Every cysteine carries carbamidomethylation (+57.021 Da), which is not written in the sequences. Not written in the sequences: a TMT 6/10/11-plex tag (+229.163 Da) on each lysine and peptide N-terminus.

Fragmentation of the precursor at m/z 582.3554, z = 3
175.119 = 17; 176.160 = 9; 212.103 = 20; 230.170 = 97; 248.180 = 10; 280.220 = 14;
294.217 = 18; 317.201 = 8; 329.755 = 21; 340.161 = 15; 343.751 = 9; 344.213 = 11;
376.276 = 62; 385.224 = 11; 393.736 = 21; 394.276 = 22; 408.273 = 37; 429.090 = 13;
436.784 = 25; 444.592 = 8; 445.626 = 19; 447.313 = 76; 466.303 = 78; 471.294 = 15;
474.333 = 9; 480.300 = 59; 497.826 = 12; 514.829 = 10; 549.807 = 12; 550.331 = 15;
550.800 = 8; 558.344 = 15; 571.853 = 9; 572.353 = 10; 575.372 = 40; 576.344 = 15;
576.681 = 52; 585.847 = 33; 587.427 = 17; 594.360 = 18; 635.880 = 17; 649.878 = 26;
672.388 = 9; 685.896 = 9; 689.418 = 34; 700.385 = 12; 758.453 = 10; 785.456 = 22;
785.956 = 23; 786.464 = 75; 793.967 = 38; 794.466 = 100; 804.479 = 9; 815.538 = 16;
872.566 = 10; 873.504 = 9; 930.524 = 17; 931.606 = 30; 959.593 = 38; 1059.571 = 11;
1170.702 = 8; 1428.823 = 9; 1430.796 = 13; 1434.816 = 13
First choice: KVEGSPNQAK (0.99)
Molecular formula: C68[13C]12H136N17[15N]3O22 | Precursor mass error: -0.5 ppm | Intensity explained: 57% | Bond coverage: 9 of 9 | Protein: Ribosome-binding protein 1 (Rrbp1, F1M853) | Location: 631-640 | Measured neutral mass: 1744.044 Da | Residues whose order the peaks leave open: none
Identified fragments: 212.103: internal PN, 230.170: tag ion, 294.217: b_1 2+, 340.161: internal PNQ, 343.751: b_2 2+, 376.276: y_1, 385.224: y_5-NH3 2+, 393.736: y_5 2+, 408.273: b_3 2+, 436.784: b_4 2+, 447.313: y_2, 471.294: b_5-H2O 2+, 480.300: b_5 2+, 558.344: y_3-NH3, 575.372: y_3, 576.681: parent-NH3 3+, 585.847: b_7 2+, 587.427: b_1, 649.878: b_8 2+, 672.388: y_4-NH3, 689.418: y_4, 786.464: y_5, 815.538: b_3, 872.566: b_4, 873.504: y_6, 930.524: y_7, 959.593: b_5, 1059.571: y_8

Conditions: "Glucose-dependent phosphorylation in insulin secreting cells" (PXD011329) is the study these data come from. The sample under study is from Rattus norvegicus. The sample: strain: INS-1E; material: cell lysate; medium: Krebs-Ringer bicarbonate HEPES buffer; multiplexed conditions: high glucose 16.7 mM and low glucose 2.5 mM at 5, 30 and 60 min. Peptides were produced with trypsin as the protease. Note that the instrument was LTQ Orbitrap Elite.